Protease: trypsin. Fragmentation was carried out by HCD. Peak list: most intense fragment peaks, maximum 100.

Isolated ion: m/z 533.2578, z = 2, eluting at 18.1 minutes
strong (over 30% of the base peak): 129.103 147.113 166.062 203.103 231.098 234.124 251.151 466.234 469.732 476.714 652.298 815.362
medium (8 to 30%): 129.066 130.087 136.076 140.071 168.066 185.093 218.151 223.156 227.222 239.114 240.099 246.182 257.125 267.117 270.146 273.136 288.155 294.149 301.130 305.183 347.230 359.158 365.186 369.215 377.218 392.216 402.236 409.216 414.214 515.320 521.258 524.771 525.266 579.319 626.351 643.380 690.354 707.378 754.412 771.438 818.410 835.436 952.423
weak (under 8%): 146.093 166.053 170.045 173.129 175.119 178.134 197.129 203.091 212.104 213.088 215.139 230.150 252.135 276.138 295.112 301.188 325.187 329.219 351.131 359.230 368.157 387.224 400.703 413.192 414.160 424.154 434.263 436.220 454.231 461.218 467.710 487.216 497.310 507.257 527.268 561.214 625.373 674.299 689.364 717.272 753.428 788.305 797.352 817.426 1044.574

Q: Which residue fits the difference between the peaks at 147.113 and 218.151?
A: Taking the difference yields 71.038, in agreement with alanine (A), residue mass 71.037.

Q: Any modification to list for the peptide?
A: Negative.

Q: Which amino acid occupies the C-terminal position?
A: Lysine (K)

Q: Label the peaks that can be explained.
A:
- 147.11: y1 +K
- 218.15: y2 +A
- 305.18: y3 +S
- 392.22: y4 +S
- 521.26: y5 +E
- 652.30: y6 +M
- 815.36: y7 +Y
- 952.42: y8 +H
- 476.71: y8++
- 251.15: b2 +IH
- 414.21: b3 +Y
- 674.30: b5 +ME
- 129.10: y1-H2O
- 130.09: y1-NH3
- 288.16: y3-NH3
- 797.35: y7-H2O
- 467.71: y8-H2O++
- 223.16: a2
- 424.15: int(YME)
- 561.21: int(HYME)
- 136.08: Y immonium

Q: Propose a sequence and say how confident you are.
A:
* IHYMESSAK 99%

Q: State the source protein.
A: RAS-related (rras, Q4V9D8), residues 143 to 151.